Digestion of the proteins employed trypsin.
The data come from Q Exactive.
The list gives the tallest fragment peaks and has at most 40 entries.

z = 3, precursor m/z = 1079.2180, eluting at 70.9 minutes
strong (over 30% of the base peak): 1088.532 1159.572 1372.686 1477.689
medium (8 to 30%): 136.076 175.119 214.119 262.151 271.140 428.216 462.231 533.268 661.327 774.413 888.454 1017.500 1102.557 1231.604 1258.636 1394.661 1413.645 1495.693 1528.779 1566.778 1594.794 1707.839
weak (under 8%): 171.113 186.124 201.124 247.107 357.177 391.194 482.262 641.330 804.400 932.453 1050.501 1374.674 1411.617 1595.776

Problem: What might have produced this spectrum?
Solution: ADLGAYQNRLEYTVIGVNVAAENLQAAESR, probability 99%

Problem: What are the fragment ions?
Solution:
175.119	y1+
262.151	y2+
391.194	y3+
462.231	y4+
533.268	y5+
661.327	y6+
774.413	y7+
888.454	y8+
1017.500	y9+
1088.532	y10+
1159.572	y11+
1258.636	y12+
1372.686	y13+
1528.779	y15+
357.177	b4+
428.216	b5+
1102.557	b10+
1231.604	b11+
1394.661	b12+
1594.794	b14+
1477.689	b13-H2O+
171.113	internal LG
186.124	internal VN-CO
201.124	internal TV
214.119	internal VN
271.140	internal GVN
136.076	imm Y

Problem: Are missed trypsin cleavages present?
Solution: Missed sites: 1, after R9.

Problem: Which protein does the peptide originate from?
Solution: Flagellar filament 33 kDa core protein (P21989, Treponema phagedenis), residues 215 to 244 (not unique: other genes encoding it, 1).

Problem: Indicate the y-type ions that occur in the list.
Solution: y1, y2, y3, y4, y5, y6, y7, y8, y9, y10, y11, y12, y13 and y15.

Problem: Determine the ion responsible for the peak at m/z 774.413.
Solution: The m/z 774.413 peak is y7+, meaning the last 7 residues (LQAAESR), charge 1+.